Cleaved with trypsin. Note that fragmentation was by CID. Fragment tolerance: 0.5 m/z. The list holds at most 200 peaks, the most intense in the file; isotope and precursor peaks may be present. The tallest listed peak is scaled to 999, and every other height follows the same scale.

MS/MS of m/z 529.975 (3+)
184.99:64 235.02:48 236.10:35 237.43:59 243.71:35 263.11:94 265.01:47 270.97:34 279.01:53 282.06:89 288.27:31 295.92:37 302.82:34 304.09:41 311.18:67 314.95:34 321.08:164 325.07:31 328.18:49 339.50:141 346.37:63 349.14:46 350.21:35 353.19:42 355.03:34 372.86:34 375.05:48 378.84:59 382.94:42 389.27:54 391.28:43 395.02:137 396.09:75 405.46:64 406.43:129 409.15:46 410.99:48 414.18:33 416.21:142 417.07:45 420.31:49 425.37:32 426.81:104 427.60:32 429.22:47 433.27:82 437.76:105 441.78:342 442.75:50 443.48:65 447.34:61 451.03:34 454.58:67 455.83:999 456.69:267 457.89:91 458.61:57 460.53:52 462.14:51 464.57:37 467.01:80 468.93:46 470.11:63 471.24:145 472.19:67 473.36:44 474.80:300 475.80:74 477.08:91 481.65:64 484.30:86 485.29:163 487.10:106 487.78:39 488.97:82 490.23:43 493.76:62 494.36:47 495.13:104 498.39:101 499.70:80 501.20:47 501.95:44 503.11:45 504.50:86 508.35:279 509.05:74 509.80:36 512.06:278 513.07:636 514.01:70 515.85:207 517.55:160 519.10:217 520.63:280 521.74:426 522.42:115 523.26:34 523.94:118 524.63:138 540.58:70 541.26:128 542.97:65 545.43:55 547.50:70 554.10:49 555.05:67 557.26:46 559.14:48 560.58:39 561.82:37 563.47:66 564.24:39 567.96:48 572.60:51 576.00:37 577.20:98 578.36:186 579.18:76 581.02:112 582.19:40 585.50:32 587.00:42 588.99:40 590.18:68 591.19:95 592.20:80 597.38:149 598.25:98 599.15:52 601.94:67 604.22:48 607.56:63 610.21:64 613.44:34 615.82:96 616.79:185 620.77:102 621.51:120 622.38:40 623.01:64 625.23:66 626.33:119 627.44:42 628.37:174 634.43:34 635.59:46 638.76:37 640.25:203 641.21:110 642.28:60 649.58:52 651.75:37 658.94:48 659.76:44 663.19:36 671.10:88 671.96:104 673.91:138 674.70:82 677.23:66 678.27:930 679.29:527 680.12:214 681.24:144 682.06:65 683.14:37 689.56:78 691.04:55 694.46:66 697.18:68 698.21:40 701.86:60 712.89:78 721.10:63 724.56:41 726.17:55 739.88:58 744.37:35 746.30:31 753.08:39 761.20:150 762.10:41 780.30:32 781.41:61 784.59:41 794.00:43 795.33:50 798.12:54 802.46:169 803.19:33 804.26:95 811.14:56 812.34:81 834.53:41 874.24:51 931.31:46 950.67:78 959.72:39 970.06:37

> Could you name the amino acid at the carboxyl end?
K (lysine).

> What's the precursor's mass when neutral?
The value is 1586.903 Da, the product of (m/z − 1.00728) and 3.

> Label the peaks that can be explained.
282.06 (b3-H2O) | 395.02 (y3) | 406.43 (b8 2+) | 455.83 (b9 2+) | 474.80 (y9 2+) | 484.30 (b10 2+) | 508.35 (y4) | 541.26 (b5) | 581.02 (y11 2+) | 597.38 (b12 2+) | 640.25 (b6) | 641.21 (b6 isotope) | 671.10 (b13 2+) | 678.27 (y6) | 679.29 (y6 isotope)

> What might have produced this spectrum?
1. LADQLVGNVGLIFTK (0.99)